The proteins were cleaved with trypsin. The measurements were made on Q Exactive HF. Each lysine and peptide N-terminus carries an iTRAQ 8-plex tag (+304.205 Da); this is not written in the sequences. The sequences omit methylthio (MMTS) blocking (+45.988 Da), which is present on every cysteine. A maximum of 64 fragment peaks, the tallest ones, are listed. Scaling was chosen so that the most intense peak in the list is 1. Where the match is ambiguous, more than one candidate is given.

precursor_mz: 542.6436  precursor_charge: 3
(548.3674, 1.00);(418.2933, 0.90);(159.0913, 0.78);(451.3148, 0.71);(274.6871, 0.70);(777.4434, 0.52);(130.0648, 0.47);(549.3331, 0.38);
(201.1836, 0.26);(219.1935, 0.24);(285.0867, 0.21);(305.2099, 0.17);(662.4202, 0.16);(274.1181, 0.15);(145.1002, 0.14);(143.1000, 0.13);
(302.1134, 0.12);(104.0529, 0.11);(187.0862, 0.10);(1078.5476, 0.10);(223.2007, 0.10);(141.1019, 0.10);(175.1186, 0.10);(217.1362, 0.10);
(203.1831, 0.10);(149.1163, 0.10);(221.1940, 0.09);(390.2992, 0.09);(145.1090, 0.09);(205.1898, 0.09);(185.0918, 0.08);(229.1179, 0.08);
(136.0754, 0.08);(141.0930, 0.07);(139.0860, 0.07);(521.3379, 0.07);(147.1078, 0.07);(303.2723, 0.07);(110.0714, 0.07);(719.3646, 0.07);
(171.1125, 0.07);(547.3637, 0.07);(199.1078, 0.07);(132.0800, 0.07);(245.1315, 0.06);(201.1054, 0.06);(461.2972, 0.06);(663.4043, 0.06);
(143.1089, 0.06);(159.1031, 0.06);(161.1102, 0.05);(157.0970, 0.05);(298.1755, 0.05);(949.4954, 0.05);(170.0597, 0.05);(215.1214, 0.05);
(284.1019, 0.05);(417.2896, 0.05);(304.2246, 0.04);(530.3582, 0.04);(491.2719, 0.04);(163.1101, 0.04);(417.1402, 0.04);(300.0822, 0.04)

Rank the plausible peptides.
IMLDWDPK
Match confidence: very strong, 99%

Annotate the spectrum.
immonium M 104.0529, immonium W 159.0913, ML-CO internal 217.1362, LD internal 229.1179, ML internal 245.1315, DW-CO internal 274.1181, y2++ 274.6871, DW internal 302.1134, whole tag 305.2099, a1 390.2992, DWD internal 417.1402, b1 418.2933, y1 451.3148, a2 521.3379, y2-H2O 530.3582, y2 548.3674, b2 549.3331, b3 662.4202, b4 777.4434, b6 1078.5476

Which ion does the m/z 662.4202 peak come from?
For m/z 662.4202, the assignment is b3: the first 3 residues (IML), charge 1+.

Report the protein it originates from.
30S ribosomal protein S3, chloroplastic (CAMPLR22A2D_LOCUS1617, A0A9R1EQT8), residues 188 to 195; the same sequence is also encoded elsewhere (other genes: 6).

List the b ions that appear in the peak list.
b1, b2, b3, b4 and b6.

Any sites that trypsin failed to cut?
None.